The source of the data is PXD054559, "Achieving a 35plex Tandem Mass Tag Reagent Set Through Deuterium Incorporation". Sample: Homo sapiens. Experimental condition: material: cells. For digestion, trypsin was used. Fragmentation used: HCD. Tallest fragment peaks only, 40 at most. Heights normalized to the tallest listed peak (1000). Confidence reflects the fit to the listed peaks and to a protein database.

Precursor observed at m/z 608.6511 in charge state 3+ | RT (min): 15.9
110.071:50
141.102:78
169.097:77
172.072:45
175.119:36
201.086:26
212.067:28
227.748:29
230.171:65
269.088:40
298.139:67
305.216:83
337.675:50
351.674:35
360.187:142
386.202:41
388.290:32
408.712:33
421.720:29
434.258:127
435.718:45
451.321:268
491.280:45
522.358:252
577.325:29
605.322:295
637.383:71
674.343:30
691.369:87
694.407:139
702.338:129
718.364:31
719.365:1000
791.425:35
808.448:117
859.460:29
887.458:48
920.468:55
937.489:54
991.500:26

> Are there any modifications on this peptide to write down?
Yes - a TMTpro tag on the N-terminus and a TMTpro tag on K12.

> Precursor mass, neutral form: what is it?
1822.931 Da, the result of (m/z minus 1.00728) times 3.

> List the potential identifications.
1) [TMTpro]-EGNNPAENGDAK[TMTpro], probability 99%

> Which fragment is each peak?
y1 +K[TMTpro] 451.321; y2 +A 522.358; y3 +D 637.383; y4 +G 694.407; y5 +N 808.448; y6 +E 937.489; b1 +[TMTpro]-E 434.258; b2 +G 491.280; b3 +N 605.322; b4 +N 719.365; b6 +PA 887.458; y5-17 791.425; y6-17 920.468; y7-17 991.500; b4-17 702.338; a3 577.325; a4 691.369; a6 859.460; int(PA-28) 141.102; int(PA) 169.097; int(GN) 172.072; int(AE) 201.086; int(PAE) 298.139; tag ion 305.216